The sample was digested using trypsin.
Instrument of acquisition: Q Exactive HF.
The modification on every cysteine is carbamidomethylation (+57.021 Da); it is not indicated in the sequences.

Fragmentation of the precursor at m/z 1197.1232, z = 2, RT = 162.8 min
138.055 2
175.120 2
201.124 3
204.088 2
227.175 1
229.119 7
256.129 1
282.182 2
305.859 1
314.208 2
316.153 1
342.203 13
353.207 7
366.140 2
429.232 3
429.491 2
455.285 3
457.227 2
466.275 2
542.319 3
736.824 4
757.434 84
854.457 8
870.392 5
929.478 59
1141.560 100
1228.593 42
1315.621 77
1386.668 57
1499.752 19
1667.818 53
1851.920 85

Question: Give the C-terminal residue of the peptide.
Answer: R = arginine.

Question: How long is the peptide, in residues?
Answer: It contains 26 residues.

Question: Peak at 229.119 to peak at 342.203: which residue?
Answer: The match is leucine or isoleucine (L/I): gap 113.084, residue mass 113.084.

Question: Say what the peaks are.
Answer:
- y1 +R, 175.120
- y9, 757.434
- y11 +GN(+0.98), 929.478
- y13 +PD, 1141.560
- y14 +S, 1228.593
- y15 +S, 1315.621
- y16 +A, 1386.668
- y17 +L, 1499.752
- y19 +PA, 1667.818
- y21 +PS, 1851.920
- b2 +DL, 229.119
- b3 +L, 342.203
- b4 +L, 455.285
- b5 +S, 542.319
- a2, 201.124
- a3, 314.208
- int LL, 227.175
- int SPA, 256.129
- int PAL, 282.182

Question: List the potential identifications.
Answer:
- DLLLSPSPALASSPDGN(+0.98)GGGAAAVVR 0.98

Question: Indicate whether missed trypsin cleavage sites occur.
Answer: Missed sites: 0.

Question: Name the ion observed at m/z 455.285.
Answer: m/z 455.285 is assigned as b4, that is, the first 4 residues (DLLL), charge 1+.